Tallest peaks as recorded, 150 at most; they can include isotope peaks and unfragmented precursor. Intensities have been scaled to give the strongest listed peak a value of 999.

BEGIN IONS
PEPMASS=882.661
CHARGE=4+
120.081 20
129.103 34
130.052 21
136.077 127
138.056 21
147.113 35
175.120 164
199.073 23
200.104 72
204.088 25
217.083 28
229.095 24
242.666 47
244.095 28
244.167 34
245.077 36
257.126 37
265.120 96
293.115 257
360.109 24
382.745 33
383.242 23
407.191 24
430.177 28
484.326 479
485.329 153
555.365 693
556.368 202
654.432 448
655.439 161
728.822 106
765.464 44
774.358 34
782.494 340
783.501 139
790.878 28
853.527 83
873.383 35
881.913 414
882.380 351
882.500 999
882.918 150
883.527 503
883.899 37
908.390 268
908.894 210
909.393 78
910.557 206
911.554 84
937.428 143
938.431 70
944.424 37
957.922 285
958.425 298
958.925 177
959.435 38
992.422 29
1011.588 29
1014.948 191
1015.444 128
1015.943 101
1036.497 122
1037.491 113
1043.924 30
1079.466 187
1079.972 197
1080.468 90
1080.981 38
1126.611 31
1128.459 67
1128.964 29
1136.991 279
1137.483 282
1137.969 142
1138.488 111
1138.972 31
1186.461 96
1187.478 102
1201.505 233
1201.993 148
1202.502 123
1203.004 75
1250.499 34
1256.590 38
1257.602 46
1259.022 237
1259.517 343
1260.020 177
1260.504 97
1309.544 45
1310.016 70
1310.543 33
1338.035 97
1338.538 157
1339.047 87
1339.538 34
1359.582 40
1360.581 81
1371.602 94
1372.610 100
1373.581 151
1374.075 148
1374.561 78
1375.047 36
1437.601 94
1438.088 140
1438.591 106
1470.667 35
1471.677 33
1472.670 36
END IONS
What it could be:
1. (+42.01)-ASTEPERENREDETEVNEDEDTGAQVAPIVR - 0.99
Elemental formula: C142H227N43O62; Theoretical neutral mass: 3526.5932 Da; Explained intensity: 60%; Cleavages seen: 16 of 30; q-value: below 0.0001
Annotated peaks:
175.12,y(1)
199.07,internal DT-H2O
200.10,internal AQ
217.08,internal DT
242.67,y(4)++
244.10,internal EN
245.08,internal ED
257.13,internal GAQ
383.24,y(7)-NH3++
407.19,b(7)++
484.33,y(4)
485.33,y(4) M+1
555.37,y(5)
556.37,y(5) M+1
654.43,y(6)
655.44,y(6) M+1
728.82,b(12)++
765.46,y(7)-NH3
782.49,y(7)
783.50,y(7) M+1
853.53,y(8)
908.39,b(15)++
908.89,b(15)++ M+1
909.39,b(15)++ M+2
910.56,y(9)
911.55,y(9) M+1
957.92,b(16)++
958.43,b(16)++ M+1
958.93,b(16)++ M+2
959.44,b(16)++ M+3
1011.59,y(10)
1014.95,b(17)++
1015.44,b(17)++ M+1
1015.94,b(17)++ M+2
1036.50,y(19)++
1079.47,b(18)++
1079.97,b(18)++ M+1
1080.47,b(18)++ M+2
1126.61,y(11)
1128.46,b(19)-NH3++
1128.96,b(19)-NH3++ M+1
1136.99,b(19)++
1137.48,b(19)++ M+1
1201.51,b(20)++
1250.50,b(21)-NH3++
1259.02,b(21)++
1259.52,b(21)++ M+1
1260.02,b(21)++ M+2
1309.54,b(22)++
1338.04,b(23)++
1338.54,b(23)++ M+1
1339.05,b(23)++ M+2
1339.54,b(23)++ M+3
1373.58,b(24)++
1374.08,b(24)++ M+1
1437.60,b(25)++

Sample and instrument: The sample is from Arabidopsis thaliana. The sample: strain: Col-0; genotype: wild type; material: seedlings (cotyledons); treatment: lincomycin; time: 6 days after sowing; extract: soluble protein fraction. The peptides result from digestion with trypsin. Instrument for these spectra: Q Exactive.